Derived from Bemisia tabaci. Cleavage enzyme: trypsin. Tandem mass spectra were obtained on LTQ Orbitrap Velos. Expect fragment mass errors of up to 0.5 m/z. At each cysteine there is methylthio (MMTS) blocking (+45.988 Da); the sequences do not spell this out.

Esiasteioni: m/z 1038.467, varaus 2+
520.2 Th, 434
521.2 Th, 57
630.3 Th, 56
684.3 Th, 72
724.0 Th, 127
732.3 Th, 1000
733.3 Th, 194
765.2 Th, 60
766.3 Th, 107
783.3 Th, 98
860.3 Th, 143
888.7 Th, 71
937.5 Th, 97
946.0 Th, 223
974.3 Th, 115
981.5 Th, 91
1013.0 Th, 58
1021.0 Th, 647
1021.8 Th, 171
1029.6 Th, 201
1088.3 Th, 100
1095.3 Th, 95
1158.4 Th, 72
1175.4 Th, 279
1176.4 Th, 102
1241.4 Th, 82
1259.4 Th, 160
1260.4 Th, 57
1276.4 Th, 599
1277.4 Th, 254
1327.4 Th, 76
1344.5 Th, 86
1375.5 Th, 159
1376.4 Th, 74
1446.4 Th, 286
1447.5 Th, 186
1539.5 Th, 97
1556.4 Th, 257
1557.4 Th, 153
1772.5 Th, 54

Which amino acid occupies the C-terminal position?
The residue is arginine (R).

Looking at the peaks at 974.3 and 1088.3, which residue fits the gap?
Taking the difference yields 114.0, in agreement with asparagine (N), residue mass 114.0.

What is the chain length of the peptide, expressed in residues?
Residue count: 19.

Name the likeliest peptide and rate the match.
NANTNDAVTSNNKPDSEER
P(correct): 0.99

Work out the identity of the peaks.
y4 (520.2), y6 (732.3), y7 (860.3), y8 (974.3), y9 (1088.3), y10 (1175.4), y11 (1276.4), y12 (1375.5), y13 (1446.4), y13 2+ (724.0), y16 2+ (888.7), y17 2+ (946.0), y18 2+ (981.5), b13 (1344.5), b15 (1556.4), b17 (1772.5), y10-NH3 (1158.4), y11-NH3 (1259.4), b7-NH3 (684.3), b8-NH3 (783.3), b13-NH3 (1327.4), b15-NH3 (1539.5), parent-H2O 2+ (1029.6), y4 M+1 (521.2), y6 M+1 (733.3), y10 M+1 (1176.4), y11-NH3 M+1 (1260.4), y11 M+1 (1277.4), y12 M+1 (1376.4), y13 M+1 (1447.5), b15 M+1 (1557.4)

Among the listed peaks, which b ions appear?
b13, b15 and b17.

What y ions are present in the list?
y4, y6, y7, y8, y9, y10, y11, y12, y13, y16, y17 and y18.

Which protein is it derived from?
Vitellogenin (BEMITA_LOCUS6365, A0A9P0F443), residues 1409 to 1427 (not unique: other genes encoding it, 1).

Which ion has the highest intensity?
What appears at m/z 732.3 is y6, namely the last 6 residues (PDSEER), charge 1+.